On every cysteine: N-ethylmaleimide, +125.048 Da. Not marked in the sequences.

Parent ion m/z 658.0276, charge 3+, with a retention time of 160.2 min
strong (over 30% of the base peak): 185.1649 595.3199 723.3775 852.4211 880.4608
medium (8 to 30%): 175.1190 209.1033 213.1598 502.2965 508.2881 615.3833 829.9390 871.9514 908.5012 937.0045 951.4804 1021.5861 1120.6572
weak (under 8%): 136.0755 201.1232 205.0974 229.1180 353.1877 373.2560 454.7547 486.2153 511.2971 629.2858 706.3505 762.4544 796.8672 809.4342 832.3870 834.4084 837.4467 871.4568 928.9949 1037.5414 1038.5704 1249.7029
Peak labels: 175.12: y1; 508.29: y4; 595.32: y5; 723.38: y6; 852.42: y7; 829.94: y13 2+; 880.46: y14 2+; 937.00: y15 2+; 213.16: b2; 908.50: b7; 454.75: b7 2+; 1021.59: b8; 511.30: b8 2+; 1120.66: b9; 1249.70: b10; 706.35: y6-NH3; 353.19: y6-H2O 2+; 834.41: y7-H2O; 871.46: y14-H2O 2+; 871.95: y14-NH3 2+; 502.30: b8-H2O 2+; 185.16: a2; 201.12: internal VE-CO; 229.12: internal VE; 486.22: internal TCR; 136.08: immonium Y
Possible peptides:
#1 VLTCRPILVEQSGYIR [99%]
PTMs: only the fixed ones
Theoretical neutral mass: 1971.0612 Da
Precursor mass error: -0.1 ppm
Precursor neutral mass: 1971.061 Da
Order not shown by the fragments: C4-I7, G13-I15

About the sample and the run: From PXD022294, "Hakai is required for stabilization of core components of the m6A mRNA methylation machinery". Biological source: Drosophila melanogaster. Conditions of this sample: strain: S2R+; material: cells; genotype: control knockdown (lacZ dsRNA). For digestion, trypsin was used. Acquisition details: instrument Q Exactive Plus, fragmentation HCD.